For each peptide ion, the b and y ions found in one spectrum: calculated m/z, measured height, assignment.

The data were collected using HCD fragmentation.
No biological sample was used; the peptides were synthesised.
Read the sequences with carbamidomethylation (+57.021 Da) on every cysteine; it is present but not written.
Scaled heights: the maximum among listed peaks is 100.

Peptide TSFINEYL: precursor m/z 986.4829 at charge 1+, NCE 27
295.165 26 y2
336.155 69 b3
449.239 27 b4
538.251 31 y4
563.282 31 b5
651.335 14 y5
692.325 100 b6
798.403 10 y6
855.388 40 b7

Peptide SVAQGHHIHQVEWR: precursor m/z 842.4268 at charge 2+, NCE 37
175.119 36 y1
187.108 43 b2
258.145 10 b3
361.198 92 y2
490.241 15 y3
552.789 9 y8++
580.284 26 b6
589.309 22 y4
649.829 6 y10++
717.368 58 y5
749.377 15 y12++
830.427 14 b8
854.427 100 y6
967.511 81 y7
1095.544 10 b10
1104.570 65 y8
1241.629 14 y9
1298.650 23 y10

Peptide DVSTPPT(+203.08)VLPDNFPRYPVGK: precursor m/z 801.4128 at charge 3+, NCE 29
147.113 4 y1
215.103 100 b2
302.135 19 b3
400.255 14 y4
403.182 11 b4
500.235 3 b5
539.296 15 y9++
563.319 5 y5
645.336 23 y11++
701.878 16 y12++
719.420 1 y6
751.412 5 y13++
816.473 20 y7
952.002 4 y15++
963.541 5 y8
1000.528 100 y16++
1077.584 24 y9
1192.611 3 y10
1289.664 84 y11
1402.748 30 y12
1501.816 5 y13

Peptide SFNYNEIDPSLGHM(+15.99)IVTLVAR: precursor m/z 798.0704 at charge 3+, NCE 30
175.119 9 y1
235.108 23 b2
246.156 4 y2
345.224 2 y3
349.151 18 b3
458.309 2 y4
512.214 6 b4
528.305 7 y9++
556.816 5 y10++
559.356 9 y5
613.358 3 y11++
656.874 7 y12++
658.425 7 y6
705.400 100 y13++
755.299 2 b6
762.914 25 y14++
771.509 11 y7
819.456 22 y15++
883.977 10 y16++
918.544 10 y8
940.999 27 y17++
1022.530 13 y18++
1055.603 4 y9
1079.552 7 y19++
1112.625 12 y10
1409.793 8 y13
1524.820 4 y14

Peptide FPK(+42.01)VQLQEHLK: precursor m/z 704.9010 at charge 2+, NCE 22
147.113 5 y1
245.128 10 b2
260.197 9 y2
397.256 10 y3
415.234 33 b3
514.302 28 b4
526.298 11 y4
575.306 21 b9++
582.840 44 y9++
631.367 100 y10++
631.848 63 b10++
642.361 8 b5
654.357 11 y5
755.445 8 b6
767.441 13 y6
883.504 7 b7
895.500 40 y7
994.568 31 y8
1012.546 8 b8
1149.605 10 b9
1164.674 16 y9
1262.689 2 b10

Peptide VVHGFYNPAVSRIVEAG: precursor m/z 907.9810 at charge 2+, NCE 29
336.203 37 b3
393.224 13 b4
540.293 13 b5
664.349 3 b12++
703.356 9 b6
720.891 6 b13++
731.405 8 y7
770.425 6 b14++
808.913 100 y15++
817.399 13 b7
830.473 2 y8
834.946 11 b15++
858.447 6 y16++
870.465 12 b16++
901.510 2 y9
998.563 45 y10
1084.557 4 b10
1112.606 24 y11
1275.669 26 y12
1422.738 18 y13
1479.759 43 y14
1616.818 3 y15

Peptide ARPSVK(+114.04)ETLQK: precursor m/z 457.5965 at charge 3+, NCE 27
147.113 39 y1
228.146 28 b2
275.171 23 y2
377.222 28 b6++
388.255 18 y3
412.230 29 b4
430.745 28 y6++
441.743 5 b7++
489.303 49 y4
492.267 6 b8++
511.299 79 b5
548.809 10 b9++
572.322 19 y9++
612.838 6 b10++
618.346 100 y5
753.437 7 b6
860.484 16 y6

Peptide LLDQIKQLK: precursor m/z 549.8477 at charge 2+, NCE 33
147.113 48 y1
227.175 29 b2
260.197 18 y2
342.202 15 b3
379.250 6 y6++
388.255 23 y3
436.764 45 y7++
470.261 14 b4
493.306 49 y8++
516.350 31 y4
583.345 4 b5
629.434 26 y5
757.493 18 y6
839.499 13 b7
872.520 100 y7
952.583 7 b8
985.604 19 y8

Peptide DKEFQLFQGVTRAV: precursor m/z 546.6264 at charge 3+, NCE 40
118.086 7 y1
189.123 3 y2
244.129 8 b2
273.174 1 y5++
324.653 4 b5++
345.224 7 y3
373.172 11 b3
446.272 39 y4
520.240 10 b4
545.341 14 y5
602.362 100 y6
648.299 15 b5
730.421 51 y7
761.383 17 b6
877.489 10 y8
908.451 2 b7

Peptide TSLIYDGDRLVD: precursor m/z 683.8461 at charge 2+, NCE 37
134.045 2 y1
189.087 32 b2
233.113 2 y2
302.171 32 b3
415.255 4 b4
502.298 23 y4
617.325 3 y5
674.347 77 y6
693.345 2 b6
789.374 37 y7
952.437 100 y8
1021.495 4 b9
1065.521 32 y9
1134.579 1 b10
1178.605 7 y10
1265.637 1 y11

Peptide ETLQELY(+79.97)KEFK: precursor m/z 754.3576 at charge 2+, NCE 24
147.113 27 y1
231.098 13 b2
294.181 74 y2
344.182 8 b3
423.224 10 y3
454.220 15 y6++
472.240 17 b4
551.319 11 y4
582.770 35 y8++
601.283 17 b5
607.771 8 b9++
639.312 100 y9++
681.305 4 b10++
689.836 42 y10++
714.367 25 b6
794.348 62 y5
907.432 51 y6
957.396 3 b7
1036.475 49 y7
1164.534 18 y8
1214.534 34 b9
1277.618 11 y9
1361.602 23 b10